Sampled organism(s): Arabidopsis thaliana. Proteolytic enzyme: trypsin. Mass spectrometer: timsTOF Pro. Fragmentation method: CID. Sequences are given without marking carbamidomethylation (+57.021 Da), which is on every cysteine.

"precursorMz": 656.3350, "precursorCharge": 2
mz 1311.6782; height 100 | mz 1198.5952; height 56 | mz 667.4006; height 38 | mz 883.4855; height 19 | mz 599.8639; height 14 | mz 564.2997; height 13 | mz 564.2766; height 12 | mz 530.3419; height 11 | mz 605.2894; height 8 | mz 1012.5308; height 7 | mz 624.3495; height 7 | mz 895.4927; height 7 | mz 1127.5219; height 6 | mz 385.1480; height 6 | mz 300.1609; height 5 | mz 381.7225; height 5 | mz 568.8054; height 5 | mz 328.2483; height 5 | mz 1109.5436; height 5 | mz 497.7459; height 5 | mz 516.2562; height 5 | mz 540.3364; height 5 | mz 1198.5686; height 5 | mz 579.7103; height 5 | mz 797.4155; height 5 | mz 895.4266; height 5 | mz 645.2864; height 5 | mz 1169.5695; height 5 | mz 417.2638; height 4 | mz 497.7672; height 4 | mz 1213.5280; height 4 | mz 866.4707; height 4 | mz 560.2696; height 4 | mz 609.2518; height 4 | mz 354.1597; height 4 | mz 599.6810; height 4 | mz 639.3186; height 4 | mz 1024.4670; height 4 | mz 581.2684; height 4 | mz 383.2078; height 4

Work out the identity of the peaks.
{"y4": 530.3419, "y5": 667.4006, "y7": 883.4855, "y8": 1012.5308, "y9": 1127.5219, "y9^2+": 564.2766, "y10": 1198.5686, "b3": 300.1609, "b6": 645.2864, "b8": 895.4266, "y8-H2O^2+": 497.7459, "y9-H2O": 1109.5436, "b10-H2O^2+": 560.2696, "precursor": 1311.6782}

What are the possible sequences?
IADESEHLLER
How sure: 0.99

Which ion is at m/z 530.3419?
m/z: 530.3419 | Ion: y4 | Description: the last 4 residues (LLER), charge 1+

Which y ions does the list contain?
y4, y5, y7, y8, y9 and y10.